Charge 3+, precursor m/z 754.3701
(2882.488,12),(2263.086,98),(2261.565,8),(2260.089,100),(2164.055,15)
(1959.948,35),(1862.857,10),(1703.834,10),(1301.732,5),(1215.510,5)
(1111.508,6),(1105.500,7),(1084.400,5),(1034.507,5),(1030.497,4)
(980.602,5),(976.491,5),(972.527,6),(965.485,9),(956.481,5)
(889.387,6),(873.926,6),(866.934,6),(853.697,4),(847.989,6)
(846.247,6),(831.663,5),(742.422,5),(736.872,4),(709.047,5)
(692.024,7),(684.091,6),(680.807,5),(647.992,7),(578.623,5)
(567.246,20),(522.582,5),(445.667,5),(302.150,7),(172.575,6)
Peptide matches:
1) PPDAEGPHGQFVQDKKVEPW 90%
Modified residues: none | Theoretical neutral mass: 2260.0913 Da | Error: -1.2 ppm | Protein: Carbonyl reductase [NADPH] 1 (Cbr1, P48758) | Position in protein: 258-277 | Species: Mus musculus | Order taken from the database: P2-D3, A4-G6, P7-Q13, D14-E18, P19-W20
Peak identities:
(2882.488,12) <unknown>,(2263.086,98) <unknown>,(2261.565,8) <unknown>,(2260.089,100) <unknown>,(2164.055,15) <y19>
(1959.948,35) <b18>,(1862.857,10) <unknown>,(1703.834,10) <unknown>,(1301.732,5) <unknown>,(1215.510,5) <unknown>
(1111.508,6) <unknown>,(1105.500,7) <unknown>,(1084.400,5) <unknown>,(1034.507,5) <unknown>,(1030.497,4) <unknown>
(980.602,5) <unknown>,(976.491,5) <y17++>,(972.527,6) <unknown>,(965.485,9) <unknown>,(956.481,5) <unknown>
(889.387,6) <unknown>,(873.926,6) <unknown>,(866.934,6) <unknown>,(853.697,4) <unknown>,(847.989,6) <unknown>
(846.247,6) <unknown>,(831.663,5) <unknown>,(742.422,5) <unknown>,(736.872,4) <unknown>,(709.047,5) <unknown>
(692.024,7) <unknown>,(684.091,6) <unknown>,(680.807,5) <b13++>,(647.992,7) <unknown>,(578.623,5) <unknown>
(567.246,20) <b6>,(522.582,5) <unknown>,(445.667,5) <unknown>,(302.150,7) <y2>,(172.575,6) <unknown>

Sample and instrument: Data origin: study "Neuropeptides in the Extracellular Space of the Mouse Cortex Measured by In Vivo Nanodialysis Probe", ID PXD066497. This sample is of Mus musculus origin. The samples were not digested with a protease. Spectrometer: timsTOF Pro.